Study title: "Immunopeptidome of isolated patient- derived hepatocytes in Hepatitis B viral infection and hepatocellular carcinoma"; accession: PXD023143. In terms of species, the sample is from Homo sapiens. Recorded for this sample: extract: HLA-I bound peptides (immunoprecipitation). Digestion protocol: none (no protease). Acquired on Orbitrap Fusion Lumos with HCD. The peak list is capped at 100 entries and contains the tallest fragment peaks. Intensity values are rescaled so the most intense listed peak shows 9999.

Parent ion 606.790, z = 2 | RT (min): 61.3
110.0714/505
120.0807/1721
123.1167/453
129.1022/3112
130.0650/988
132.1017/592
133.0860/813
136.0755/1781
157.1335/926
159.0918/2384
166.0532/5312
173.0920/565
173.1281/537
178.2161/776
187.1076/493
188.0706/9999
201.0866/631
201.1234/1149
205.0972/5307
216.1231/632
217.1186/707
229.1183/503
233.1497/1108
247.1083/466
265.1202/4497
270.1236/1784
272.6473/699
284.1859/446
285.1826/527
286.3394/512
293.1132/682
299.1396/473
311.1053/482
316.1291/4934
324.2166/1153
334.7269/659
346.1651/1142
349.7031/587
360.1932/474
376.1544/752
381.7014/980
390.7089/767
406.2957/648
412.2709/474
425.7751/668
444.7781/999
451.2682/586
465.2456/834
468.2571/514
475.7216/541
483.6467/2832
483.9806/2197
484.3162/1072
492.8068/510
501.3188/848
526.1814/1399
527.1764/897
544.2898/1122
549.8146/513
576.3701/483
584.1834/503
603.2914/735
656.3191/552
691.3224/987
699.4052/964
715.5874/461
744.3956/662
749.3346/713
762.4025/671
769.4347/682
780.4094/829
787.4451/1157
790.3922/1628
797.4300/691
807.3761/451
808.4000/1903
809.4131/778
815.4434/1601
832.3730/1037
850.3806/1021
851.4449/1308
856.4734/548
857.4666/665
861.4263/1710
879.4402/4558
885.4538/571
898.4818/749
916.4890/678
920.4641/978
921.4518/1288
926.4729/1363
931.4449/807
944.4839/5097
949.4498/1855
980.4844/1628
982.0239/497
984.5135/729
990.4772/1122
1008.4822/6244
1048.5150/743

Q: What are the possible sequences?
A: EYIRM(+15.99)VAEW 99%

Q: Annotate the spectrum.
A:
- imm. Y, 136.0755
- imm. W, 159.0918
- y1, 205.0972
- a2, 265.1202
- b4-18^2+, 272.6473
- b2, 293.1132
- y2-18, 316.1291
- b5-18^2+, 346.1651
- b4-18, 544.2898
- b5-18, 691.3224
- a6, 780.4094
- b6-18, 790.3922
- y6, 807.3761
- b6, 808.4000
- b7-64, 815.4434
- a7, 851.4449
- y7-64, 856.4734
- b7-18, 861.4263
- b7, 879.4402
- y7, 920.4641
- b8-64, 944.4839
- a8, 980.4844
- b8-18, 990.4772
- b8, 1008.4822

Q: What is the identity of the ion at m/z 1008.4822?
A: Ion b8 is the peak at m/z 1008.4822: the first 8 residues (EYIRMVAE), charge 1+.

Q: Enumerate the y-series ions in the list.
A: y1, y6 and y7.

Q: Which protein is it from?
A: E3 ubiquitin-protein ligase Itchy homolog (ITCH, Q96J02), residues 736 to 744.